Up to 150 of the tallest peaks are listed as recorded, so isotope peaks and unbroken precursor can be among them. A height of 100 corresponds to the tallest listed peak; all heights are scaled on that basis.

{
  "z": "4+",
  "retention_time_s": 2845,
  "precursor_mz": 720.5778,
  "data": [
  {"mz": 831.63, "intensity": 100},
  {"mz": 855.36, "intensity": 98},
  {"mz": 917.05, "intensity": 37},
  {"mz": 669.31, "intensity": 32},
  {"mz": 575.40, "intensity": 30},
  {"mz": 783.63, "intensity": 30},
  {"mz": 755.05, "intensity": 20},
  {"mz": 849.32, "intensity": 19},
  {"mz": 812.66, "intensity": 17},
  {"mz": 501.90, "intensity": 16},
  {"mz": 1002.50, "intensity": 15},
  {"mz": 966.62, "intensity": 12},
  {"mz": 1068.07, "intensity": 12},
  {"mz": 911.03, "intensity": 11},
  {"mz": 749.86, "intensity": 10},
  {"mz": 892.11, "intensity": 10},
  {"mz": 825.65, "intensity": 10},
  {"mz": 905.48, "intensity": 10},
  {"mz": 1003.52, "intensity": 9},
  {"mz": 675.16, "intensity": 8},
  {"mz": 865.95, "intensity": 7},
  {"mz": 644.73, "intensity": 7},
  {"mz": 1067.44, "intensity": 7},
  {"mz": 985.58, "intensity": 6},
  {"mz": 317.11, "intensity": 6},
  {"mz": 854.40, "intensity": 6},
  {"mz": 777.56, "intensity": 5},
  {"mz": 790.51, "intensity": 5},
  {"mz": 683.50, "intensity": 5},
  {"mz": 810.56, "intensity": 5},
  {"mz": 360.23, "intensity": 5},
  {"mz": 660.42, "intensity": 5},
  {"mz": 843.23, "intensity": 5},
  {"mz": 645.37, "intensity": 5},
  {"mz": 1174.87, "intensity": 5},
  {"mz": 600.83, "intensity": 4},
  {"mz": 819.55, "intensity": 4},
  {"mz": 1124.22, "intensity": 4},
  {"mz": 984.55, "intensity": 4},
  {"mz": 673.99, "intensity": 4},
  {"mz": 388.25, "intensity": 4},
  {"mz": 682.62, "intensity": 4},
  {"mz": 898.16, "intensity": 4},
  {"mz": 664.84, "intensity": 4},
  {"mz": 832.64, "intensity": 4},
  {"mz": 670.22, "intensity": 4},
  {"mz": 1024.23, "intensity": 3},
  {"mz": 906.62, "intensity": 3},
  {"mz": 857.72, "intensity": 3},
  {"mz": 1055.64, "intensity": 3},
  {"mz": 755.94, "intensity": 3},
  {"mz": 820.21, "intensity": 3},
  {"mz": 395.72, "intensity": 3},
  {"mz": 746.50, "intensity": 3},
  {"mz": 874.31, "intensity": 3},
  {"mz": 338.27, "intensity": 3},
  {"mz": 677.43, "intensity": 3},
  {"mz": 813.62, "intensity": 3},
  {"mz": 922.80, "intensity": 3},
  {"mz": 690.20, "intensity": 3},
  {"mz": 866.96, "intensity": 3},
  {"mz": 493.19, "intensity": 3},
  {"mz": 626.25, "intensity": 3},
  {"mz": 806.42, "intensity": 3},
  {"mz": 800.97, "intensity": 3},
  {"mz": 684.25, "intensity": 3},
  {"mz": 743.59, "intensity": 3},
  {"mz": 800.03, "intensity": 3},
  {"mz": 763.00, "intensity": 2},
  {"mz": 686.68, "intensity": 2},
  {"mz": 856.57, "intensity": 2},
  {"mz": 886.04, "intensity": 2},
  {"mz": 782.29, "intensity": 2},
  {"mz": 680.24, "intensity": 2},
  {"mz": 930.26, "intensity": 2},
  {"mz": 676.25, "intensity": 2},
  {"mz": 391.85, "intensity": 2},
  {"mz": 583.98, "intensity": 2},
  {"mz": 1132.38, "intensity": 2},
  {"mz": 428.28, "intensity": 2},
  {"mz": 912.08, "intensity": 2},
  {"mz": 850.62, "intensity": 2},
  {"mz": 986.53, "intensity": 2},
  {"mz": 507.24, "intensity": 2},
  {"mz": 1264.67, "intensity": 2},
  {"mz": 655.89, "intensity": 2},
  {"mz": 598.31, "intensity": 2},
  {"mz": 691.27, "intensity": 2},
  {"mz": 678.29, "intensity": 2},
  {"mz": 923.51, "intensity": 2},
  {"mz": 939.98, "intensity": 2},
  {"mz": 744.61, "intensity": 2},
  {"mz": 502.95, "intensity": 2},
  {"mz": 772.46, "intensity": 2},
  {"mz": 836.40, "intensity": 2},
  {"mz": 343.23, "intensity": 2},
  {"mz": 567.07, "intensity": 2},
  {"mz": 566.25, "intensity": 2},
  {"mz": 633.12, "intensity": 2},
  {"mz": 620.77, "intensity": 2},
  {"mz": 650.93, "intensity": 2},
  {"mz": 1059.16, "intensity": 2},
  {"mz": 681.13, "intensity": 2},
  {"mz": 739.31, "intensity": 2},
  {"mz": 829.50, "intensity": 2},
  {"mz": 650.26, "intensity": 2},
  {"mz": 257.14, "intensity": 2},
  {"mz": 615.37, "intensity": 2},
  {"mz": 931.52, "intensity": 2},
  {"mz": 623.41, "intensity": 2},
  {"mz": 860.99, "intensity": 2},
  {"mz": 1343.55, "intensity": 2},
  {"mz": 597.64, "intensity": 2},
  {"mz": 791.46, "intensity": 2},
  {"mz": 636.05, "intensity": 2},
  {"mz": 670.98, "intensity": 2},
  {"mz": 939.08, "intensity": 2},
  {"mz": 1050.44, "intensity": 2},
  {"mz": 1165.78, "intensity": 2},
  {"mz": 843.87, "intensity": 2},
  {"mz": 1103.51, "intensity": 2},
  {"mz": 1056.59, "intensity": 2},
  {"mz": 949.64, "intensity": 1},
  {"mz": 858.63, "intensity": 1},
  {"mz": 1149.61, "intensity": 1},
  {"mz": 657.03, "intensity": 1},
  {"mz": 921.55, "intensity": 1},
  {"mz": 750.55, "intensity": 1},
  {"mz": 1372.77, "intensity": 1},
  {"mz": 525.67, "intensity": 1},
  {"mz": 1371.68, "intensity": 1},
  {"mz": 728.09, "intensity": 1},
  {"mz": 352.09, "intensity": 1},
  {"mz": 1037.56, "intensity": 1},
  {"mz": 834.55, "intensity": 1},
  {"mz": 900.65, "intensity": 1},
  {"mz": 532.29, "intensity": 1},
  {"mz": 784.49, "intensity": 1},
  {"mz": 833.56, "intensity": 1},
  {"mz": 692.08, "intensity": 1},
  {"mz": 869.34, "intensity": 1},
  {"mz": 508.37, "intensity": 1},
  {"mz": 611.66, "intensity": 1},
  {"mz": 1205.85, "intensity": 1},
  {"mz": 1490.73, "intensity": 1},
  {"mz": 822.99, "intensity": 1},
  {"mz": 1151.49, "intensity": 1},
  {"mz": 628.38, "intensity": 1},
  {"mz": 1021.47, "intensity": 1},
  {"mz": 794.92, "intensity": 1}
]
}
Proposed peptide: MGQAGSTISN(deam)SHAQPFDFPDDSQNAKK, 75% / MGQAGSTISNSHAQ(deam)PFDFPDDSQNAKK, 20%
The site of the modification is ambiguous.
Source protein: Gap junction alpha-1 protein (Gja1, P23242); Position in protein: 320-346; Taxon: Mus musculus
Interpreted peaks, taking the likeliest candidate:
- y7, 790.51
- y8, 905.48
- y9, 1002.50
- y9²⁺, 501.90
- y10²⁺, 575.40
- y11, 1264.67
- y13²⁺, 755.05
- y15²⁺, 854.40
- y17²⁺, 966.62
- y19²⁺, 1067.44
- y20²⁺, 1124.22
- y20³⁺, 749.86
- y21³⁺, 783.63
- y22³⁺, 812.66
- y23³⁺, 831.63
- y24³⁺, 855.36
- y26³⁺, 917.05
- b3, 317.11
- b4, 388.25
- b17²⁺, 865.95
- y23-H2O³⁺, 825.65
- y24-H2O³⁺, 849.32
- y26-H2O³⁺, 911.03
- y25-H2O³⁺ or y25-NH3³⁺, 892.11
- y7 iso1, 791.46
- y8 iso1, 906.62
- y9 iso1, 1003.52

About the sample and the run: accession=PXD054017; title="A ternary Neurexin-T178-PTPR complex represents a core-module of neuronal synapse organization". Species listed for the study: Mus musculus and Rattus norvegicus. Experimental condition: material: brain membrane fraction; treatment: affinity purification with anti-XKR6; method: Orbitrap Elite, CID top10. Cleavage enzyme: trypsin. Expect fragment mass errors of up to 0.5 m/z.